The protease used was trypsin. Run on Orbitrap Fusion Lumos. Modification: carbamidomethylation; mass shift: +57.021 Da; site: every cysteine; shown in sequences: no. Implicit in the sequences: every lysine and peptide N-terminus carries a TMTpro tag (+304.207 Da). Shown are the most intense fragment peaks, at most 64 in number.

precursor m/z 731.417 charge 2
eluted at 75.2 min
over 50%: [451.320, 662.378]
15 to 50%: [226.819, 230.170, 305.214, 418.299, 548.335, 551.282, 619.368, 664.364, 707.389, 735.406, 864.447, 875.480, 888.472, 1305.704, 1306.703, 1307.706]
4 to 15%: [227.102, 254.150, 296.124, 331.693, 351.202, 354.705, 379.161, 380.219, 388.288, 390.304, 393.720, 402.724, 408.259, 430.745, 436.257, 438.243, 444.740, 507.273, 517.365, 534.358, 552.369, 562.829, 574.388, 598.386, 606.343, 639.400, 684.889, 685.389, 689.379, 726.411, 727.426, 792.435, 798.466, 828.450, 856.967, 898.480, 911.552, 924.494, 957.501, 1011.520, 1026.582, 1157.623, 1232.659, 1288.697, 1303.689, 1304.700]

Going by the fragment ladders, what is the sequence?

The 2+ precursor ion, m/z 731.417, has neutral mass 1460.819 Da.

y series from the C-terminal end, starting value H2O + H+ (19.018):
y1 451.320: +432.302 = K(+304.21)
y2 598.386: +147.066 = F
y3 727.426: +129.040 = E
y4 798.466: +71.040 = A
y5 911.552: +113.086 = L/I
y6 1026.582: +115.030 = D
MH+ - last y ion: 435.24 = M with the terminal +304.21

In the b series, reading runs from the N-terminus and begins at a proton (1.007):
b1 436.257: +435.250 = M with the terminal +304.21
b2 551.282: +115.025 = D
b3 664.364: +113.082 = L/I
b4 735.406: +71.042 = A
b5 864.447: +129.041 = E
b6 1011.520: +147.073 = F
Interval from the last b ion to the full peptide (MH+ less H2O): 432.30 = K(+304.21)

Spectrum assigned to MDLAEFK (calc. 1460.819 Da). The masses do not tell L from I, so that choice is not read from the ladders.

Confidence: high
Competing matches: MDIAEFK	very low
Annotated peaks, assuming the first:
tag ion	305.214
a1	408.259
b1	436.257
y1	451.320
b2	551.282
y2	598.386
b3	664.364
y3	727.426
b4	735.406
y4	798.466
b5	864.447
y5	911.552
b6	1011.520
y6	1026.582